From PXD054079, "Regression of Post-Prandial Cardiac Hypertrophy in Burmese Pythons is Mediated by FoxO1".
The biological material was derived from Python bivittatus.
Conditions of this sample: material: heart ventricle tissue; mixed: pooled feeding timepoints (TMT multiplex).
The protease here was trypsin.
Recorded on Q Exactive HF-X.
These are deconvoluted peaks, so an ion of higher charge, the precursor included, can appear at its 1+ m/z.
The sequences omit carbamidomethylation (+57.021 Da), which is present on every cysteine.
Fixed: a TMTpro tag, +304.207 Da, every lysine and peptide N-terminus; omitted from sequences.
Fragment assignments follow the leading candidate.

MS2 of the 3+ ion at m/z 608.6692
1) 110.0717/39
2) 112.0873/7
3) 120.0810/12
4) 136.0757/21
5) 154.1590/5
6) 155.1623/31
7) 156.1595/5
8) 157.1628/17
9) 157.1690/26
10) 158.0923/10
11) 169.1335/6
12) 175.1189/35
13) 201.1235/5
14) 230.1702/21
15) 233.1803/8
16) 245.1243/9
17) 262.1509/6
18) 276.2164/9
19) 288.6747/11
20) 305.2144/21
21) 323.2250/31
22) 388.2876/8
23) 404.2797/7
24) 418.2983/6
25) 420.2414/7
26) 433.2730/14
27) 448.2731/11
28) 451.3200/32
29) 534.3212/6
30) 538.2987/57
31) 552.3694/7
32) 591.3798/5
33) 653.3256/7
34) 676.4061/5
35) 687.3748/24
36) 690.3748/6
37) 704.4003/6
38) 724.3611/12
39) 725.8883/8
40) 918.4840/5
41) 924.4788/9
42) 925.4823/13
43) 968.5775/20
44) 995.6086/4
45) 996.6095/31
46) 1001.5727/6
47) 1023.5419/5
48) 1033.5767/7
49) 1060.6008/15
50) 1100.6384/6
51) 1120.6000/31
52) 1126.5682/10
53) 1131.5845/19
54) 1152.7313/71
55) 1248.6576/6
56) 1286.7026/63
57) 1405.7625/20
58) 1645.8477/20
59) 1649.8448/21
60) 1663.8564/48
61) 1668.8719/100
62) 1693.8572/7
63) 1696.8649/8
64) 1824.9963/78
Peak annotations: y1 at 175.1189; y2 at 262.1509; y4 at 538.2987; y5 at 653.3256; y6 at 724.3611; y8 at 924.4788; y9 at 1023.5419; y10 at 1120.6000; y11 at 1248.6576; b1 at 420.2414; b2^2 at 288.6747; b3 at 704.4003; b6 at 1001.5727; b7 at 1100.6384; b9 at 1286.7026; y1-17 at 158.0923; y2-17 at 245.1243; b3-17 at 687.3748; a3 at 676.4061; Imm-R-17 at 112.0873; Imm-Y at 136.0757; intact tag at 305.2144
Proposed peptide: DRQPVTVADYISR, 99%
Modifications: only the fixed ones
Calculated monoisotopic mass: 1822.9862 Da
Precursor mass error: -0.2 ppm
Explained intensity: 31%
Bond coverage: 11 of 12
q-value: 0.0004
Precursor neutral mass: 1822.986 Da